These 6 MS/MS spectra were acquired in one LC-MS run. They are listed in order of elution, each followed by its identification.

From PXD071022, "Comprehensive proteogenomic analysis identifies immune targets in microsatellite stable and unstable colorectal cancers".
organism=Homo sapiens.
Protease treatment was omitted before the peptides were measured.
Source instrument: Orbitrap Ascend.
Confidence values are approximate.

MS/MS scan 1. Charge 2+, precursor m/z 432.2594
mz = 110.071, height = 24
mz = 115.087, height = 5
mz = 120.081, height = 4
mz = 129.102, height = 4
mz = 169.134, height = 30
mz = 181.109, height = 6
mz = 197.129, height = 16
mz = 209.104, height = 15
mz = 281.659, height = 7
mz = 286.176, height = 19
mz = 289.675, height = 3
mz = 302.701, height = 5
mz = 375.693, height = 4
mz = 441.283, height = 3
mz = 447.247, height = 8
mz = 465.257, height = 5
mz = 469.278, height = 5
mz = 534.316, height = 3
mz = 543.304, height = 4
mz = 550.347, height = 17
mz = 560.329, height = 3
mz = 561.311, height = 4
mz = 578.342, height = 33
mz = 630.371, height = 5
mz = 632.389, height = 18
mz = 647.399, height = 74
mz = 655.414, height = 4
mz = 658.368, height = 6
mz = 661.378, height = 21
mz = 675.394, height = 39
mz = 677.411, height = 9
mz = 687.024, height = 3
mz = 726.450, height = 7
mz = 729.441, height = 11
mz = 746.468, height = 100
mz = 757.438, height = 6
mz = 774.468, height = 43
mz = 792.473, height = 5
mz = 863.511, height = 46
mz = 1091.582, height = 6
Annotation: a7 746.468, a6 647.399, precursor 863.511, b7 774.468, b6 675.394, b5 578.342, imm(H) 110.071, y3 286.176, a5 550.347, b2 209.104, b4-H2O 447.247, y7 726.450, a2 181.109, b7-NH3 757.438, b6-NH3 658.368, b4 465.257, y6 655.414, b5-NH3 561.311, b5-H2O 560.329, b5++ 289.675, AKQL internal 441.283
First choice: HAKQLPVA
Match probability: 99%
Lower-ranked matches: -
Formula: C39H66N12O10
Measured neutral mass: 862.504 Da

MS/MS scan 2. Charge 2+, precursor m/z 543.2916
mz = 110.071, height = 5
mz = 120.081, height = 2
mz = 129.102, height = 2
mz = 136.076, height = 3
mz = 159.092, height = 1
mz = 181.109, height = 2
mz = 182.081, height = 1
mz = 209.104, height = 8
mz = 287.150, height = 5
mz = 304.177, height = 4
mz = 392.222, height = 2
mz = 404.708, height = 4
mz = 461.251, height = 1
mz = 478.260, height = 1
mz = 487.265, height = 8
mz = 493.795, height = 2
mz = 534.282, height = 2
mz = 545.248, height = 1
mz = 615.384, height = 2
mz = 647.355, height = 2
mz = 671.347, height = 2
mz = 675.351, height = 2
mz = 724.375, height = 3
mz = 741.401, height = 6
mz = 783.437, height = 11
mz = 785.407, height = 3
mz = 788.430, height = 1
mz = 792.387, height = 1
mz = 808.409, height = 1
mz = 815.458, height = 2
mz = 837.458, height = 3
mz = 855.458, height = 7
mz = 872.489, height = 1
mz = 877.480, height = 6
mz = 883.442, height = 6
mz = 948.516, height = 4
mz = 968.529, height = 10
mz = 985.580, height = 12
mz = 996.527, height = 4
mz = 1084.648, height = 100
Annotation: a10 968.529, b2 209.104, y9 877.480, b9 883.442, imm(H) 110.071, y10 948.516, b10 996.527, a2 181.109, imm(F) 120.081, precursor-H2O++ 534.282, y7 615.384
First choice: HAFDGKGGILA
Match probability: 99%
Lower-ranked matches: -
Formula: C49H76N14O14
Measured neutral mass: 1084.569 Da

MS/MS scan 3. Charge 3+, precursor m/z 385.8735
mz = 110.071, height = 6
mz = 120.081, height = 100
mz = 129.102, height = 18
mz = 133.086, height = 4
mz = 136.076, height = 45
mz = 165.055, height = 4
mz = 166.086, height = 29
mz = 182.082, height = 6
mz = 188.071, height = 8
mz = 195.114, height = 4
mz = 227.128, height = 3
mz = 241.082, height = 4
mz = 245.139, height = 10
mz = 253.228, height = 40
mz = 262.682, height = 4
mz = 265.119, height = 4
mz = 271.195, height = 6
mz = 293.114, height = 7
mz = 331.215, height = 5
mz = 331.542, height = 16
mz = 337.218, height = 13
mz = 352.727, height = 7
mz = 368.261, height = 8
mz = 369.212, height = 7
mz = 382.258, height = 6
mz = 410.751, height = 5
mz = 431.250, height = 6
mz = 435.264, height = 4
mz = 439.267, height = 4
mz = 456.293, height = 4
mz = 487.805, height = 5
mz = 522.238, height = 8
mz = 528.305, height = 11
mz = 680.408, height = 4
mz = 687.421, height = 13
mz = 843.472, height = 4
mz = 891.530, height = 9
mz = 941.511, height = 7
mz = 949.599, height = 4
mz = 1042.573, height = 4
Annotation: imm(F) 120.081, imm(Y) 136.076, y1 166.086, YE internal 293.114, b7++ 431.250, b4-NH3 439.267, b4 456.293, b7-H2O 843.472, YE-CO internal 265.119
First choice: KAKQIYEEF
Match probability: 90%
Lower-ranked matches: -
Formula: C54H82N12O16
Measured neutral mass: 1154.599 Da

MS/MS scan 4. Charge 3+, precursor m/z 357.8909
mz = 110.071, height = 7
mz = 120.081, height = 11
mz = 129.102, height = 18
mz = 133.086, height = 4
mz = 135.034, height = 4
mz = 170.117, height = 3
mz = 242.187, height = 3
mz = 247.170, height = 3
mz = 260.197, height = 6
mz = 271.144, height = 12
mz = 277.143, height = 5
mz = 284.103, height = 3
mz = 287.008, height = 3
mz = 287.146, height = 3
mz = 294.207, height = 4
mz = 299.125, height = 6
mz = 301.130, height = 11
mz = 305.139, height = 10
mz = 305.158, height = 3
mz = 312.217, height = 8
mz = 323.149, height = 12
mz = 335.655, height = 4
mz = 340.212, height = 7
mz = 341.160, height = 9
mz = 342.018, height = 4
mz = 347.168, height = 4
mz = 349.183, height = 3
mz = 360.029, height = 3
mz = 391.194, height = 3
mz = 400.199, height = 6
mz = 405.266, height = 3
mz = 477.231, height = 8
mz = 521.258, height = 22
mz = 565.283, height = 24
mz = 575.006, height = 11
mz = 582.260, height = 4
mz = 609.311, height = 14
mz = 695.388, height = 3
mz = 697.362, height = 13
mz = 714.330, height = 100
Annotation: imm(H) 110.071, b3 400.199, y2 260.197, y7++ 405.266, y2-H2O 242.187
First choice: VYHVVTLKI
Match probability: 90%
Lower-ranked matches: -
Formula: C52H86N12O12
Measured neutral mass: 1070.651 Da

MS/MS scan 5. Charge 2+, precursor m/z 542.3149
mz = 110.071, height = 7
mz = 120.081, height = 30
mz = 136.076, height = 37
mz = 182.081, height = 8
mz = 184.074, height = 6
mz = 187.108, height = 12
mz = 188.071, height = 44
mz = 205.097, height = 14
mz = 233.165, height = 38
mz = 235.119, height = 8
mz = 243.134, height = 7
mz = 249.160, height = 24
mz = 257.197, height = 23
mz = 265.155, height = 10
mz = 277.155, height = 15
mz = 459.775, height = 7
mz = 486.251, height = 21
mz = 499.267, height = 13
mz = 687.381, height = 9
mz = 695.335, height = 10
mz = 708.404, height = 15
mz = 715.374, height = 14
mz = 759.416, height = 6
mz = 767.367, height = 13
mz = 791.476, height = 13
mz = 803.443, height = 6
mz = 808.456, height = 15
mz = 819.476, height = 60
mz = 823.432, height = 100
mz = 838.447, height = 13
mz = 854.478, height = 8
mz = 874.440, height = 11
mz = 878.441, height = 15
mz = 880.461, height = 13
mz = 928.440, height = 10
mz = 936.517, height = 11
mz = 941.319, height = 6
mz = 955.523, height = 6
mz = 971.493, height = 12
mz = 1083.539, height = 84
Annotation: b7 819.476, imm(F) 120.081, y4 499.267, a7 791.476, y2 265.155, y7 854.478, b8++ 459.775, imm(H) 110.071, y8 955.523
First choice: KTLELPHVF
Match probability: 99%
Lower-ranked matches: -
Formula: C52H82N12O13
Measured neutral mass: 1082.615 Da
Looks chimeric with: FIDASRLVY (2+), giving y1 182.081, y6 708.404, b7 803.443, y7 823.432, y8 936.517

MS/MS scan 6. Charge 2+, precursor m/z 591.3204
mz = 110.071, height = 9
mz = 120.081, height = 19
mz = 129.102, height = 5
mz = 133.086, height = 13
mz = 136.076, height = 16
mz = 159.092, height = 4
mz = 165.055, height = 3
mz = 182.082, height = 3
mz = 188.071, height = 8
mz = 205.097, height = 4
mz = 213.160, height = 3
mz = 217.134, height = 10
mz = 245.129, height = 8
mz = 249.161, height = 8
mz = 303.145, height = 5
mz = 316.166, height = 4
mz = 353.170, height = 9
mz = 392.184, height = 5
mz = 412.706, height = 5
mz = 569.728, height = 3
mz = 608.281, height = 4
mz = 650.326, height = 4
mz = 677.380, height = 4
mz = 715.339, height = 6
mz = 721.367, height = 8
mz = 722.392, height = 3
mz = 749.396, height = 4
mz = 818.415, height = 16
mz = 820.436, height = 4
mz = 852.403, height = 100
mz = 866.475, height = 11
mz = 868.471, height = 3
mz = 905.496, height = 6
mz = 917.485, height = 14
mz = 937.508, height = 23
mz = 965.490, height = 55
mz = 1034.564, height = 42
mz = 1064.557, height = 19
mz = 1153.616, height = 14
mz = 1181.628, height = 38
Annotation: b9 852.403, b10 965.490, y11 1034.564, precursor 1181.628, y10 937.508, imm(F) 120.081, b11 1064.557, y9 866.475, a2 217.134, imm(H) 110.071, b2 245.129, b8 715.339, b3 316.166, LV internal 213.160
First choice: FPAGGDGLHLVV
Match probability: 99%
Lower-ranked matches: -
Formula: C55H84N14O15
Measured neutral mass: 1180.626 Da